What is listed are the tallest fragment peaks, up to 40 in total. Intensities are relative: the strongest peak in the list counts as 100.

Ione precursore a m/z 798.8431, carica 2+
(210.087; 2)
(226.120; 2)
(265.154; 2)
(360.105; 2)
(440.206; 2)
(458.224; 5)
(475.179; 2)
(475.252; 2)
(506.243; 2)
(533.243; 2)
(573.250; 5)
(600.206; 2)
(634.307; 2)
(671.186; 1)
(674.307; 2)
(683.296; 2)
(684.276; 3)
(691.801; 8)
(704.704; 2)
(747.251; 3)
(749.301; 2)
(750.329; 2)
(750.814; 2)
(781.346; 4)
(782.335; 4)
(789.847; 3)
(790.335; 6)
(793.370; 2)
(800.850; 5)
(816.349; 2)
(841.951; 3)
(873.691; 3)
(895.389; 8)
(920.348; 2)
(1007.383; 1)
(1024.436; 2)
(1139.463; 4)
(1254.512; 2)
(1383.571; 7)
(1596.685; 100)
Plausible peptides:
- VDKDN[Deamidated]EDFQESNR, probability 0.75
- other, probability 0.25
Peak assignments: 360.105 DN[Deamidated]E internal, 440.206 b4-H2O+, 458.224 b4+, 573.250 b5+, 684.276 b6-H2O+, 691.801 y11++, 749.301 y12++, 789.847 prec-H2O++, 790.335 prec-NH3++, 895.389 y7+, 1024.436 y8+, 1139.463 y9+, 1596.685 prec+

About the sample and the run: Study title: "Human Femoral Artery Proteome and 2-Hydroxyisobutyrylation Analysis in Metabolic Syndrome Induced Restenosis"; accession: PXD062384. Organism: Homo sapiens. Digestion: trypsin. Data acquired on timsTOF Pro. Charge deconvolution was applied to those fragments whose charge was readable.